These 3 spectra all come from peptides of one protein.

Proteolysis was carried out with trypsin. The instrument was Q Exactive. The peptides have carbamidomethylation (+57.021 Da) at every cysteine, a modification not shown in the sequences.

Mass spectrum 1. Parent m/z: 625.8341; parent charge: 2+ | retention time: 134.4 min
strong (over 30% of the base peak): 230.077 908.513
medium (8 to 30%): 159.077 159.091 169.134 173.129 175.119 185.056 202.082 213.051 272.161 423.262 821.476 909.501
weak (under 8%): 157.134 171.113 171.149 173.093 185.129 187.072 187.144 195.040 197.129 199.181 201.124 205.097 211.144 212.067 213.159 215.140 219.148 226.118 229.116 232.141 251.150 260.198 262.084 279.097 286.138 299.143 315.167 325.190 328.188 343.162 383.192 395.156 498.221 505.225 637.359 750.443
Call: DNISALVDYLK
Conf.: very strong
Also possible: none
Annotated peaks: internal-AL-CO (157.13), internal-SA (159.08), internal-IS-CO (173.13), internal-AL (185.13), internal-IS (201.12), a2 (202.08), b2-H2O (212.07), b2-NH3 (213.05), internal-LV (213.16), b2 (230.08), y2 (260.20), internal-ISA (272.16), internal-DY (279.10), a3 (315.17), internal-LVD (328.19), b3 (343.16), y3 (423.26), y5 (637.36), y6 (750.44), y7 (821.48), y8 (908.51)

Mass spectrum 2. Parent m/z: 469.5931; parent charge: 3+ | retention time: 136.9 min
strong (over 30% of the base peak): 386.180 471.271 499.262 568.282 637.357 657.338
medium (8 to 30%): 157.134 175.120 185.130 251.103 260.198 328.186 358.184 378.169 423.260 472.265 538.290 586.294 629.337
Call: RDNISALVDYLK
Conf.: very strong
Also possible: none
Annotated peaks: internal-AL-CO (157.13), internal-AL (185.13), y2 (260.20), internal-LVD (328.19), a3 (358.18), internal-VDY (378.17), b3 (386.18), y3 (423.26), a4 (471.27), b4 (499.26), y4 (538.29), b5-H2O (568.28), b5 (586.29), a6 (629.34), y5 (637.36), b6 (657.34)

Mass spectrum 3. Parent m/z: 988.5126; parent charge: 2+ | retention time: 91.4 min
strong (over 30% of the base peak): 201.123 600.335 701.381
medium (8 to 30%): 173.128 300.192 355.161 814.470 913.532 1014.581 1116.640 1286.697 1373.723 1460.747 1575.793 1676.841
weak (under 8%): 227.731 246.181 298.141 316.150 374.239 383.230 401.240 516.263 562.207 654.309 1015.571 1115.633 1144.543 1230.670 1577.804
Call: TVVTDSSGNTTVLTPEQVK
Conf.: very strong
Also possible: none
Annotated peaks: a2 (173.13), b2 (201.12), y2 (246.18), internal-VTD-H2O (298.14), b3 (300.19), internal-VTD (316.15), internal-PEQ (355.16), y3 (374.24), b4-H2O (383.23), b4 (401.24), b5 (516.26), y5 (600.34), y6 (701.38), y7 (814.47), y8 (913.53), y9 (1014.58), y10 (1115.63), b12-H2O (1144.54), y12 (1286.70), y13 (1373.72), y14 (1460.75), y15 (1575.79), y16 (1676.84)

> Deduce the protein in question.
Photosystem II extrinsic protein V (psbV, A0T0N2, Thalassiosira pseudonana).

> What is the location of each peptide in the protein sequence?
TVVTDSSGNTTVLTPEQVK (35-53), RDNISALVDYLK (92-103), DNISALVDYLK (93-103).

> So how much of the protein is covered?
Covered: 31 of 163 residues = 19%.